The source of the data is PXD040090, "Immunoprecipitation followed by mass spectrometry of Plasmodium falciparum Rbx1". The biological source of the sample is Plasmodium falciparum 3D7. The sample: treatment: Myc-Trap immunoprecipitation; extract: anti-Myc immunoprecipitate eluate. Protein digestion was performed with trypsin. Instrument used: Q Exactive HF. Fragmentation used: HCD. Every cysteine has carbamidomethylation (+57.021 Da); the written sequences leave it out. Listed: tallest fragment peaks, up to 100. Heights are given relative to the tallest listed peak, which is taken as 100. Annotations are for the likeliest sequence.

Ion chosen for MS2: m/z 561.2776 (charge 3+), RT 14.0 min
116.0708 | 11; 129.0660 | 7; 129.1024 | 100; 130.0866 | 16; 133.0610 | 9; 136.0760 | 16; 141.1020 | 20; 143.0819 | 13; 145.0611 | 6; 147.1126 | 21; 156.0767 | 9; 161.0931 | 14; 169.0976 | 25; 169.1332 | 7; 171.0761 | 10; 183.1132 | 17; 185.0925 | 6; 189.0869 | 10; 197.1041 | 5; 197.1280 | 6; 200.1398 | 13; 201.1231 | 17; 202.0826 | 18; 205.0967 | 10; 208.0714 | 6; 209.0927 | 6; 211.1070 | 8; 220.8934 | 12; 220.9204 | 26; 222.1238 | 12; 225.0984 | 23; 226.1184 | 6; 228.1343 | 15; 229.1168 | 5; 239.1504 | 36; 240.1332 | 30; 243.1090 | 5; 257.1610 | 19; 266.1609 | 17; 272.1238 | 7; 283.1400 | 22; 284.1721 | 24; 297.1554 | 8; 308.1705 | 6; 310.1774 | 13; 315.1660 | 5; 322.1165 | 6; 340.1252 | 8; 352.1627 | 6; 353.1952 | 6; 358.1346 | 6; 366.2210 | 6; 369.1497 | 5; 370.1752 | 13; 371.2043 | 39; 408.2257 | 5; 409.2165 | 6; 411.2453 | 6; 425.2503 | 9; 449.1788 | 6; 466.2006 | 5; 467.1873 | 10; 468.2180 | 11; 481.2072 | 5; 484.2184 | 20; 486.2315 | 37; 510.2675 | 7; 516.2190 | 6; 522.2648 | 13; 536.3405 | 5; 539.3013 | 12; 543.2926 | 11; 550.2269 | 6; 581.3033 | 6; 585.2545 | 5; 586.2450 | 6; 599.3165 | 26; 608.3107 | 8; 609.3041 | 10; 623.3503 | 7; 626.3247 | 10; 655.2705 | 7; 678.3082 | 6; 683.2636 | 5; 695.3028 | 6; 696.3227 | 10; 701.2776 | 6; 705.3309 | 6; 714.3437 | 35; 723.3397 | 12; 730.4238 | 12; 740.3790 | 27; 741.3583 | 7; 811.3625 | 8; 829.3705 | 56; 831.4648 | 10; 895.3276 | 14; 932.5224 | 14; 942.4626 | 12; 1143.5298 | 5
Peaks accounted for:
y1-H2O	129.1024
y1-NH3	130.0866
y1	147.1126
b3-NH3^2+	169.0976
SH-CO internal	197.1041
NL-CO internal	200.1398
LD-CO internal	201.1231
NS internal	202.0826
SH internal	225.0984
QP internal	226.1184
NL internal	228.1343
LD internal	229.1168
b2-H2O	239.1504
b2-NH3	240.1332
b2	257.1610
y2-H2O	266.1609
PAN internal	283.1400
y2	284.1721
QPA internal	297.1554
SNL internal	315.1660
DSH-H2O internal	322.1165
DSH internal	340.1252
y3-H2O	353.1952
PANS internal	370.1752
y3	371.2043
b4-NH3	408.2257
b4	425.2503
y4-H2O	468.2180
PANSN internal	484.2184
y4	486.2315
b5-NH3	522.2648
y5-H2O	581.3033
y5	599.3165
b6-H2O	608.3107
b6-NH3	609.3041
b6	626.3247
y6	714.3437
b7-NH3	723.3397
y7-H2O	811.3625
y7	829.3705
y8	942.4626
y10	1143.5298
Proposed sequence: KQPANSNLDDIDSHK
Match confidence: confident
Mods: none
Elemental formula: C69H112N22O27
Monoisotopic mass: 1680.8067 Da
Precursor error: +2.5 ppm
Explained intensity: 60%
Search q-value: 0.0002
Protein: Parasitophorous vacuolar protein 2 (PF3D7_1226900, Q8I5E9)
Protein's organism: Plasmodium falciparum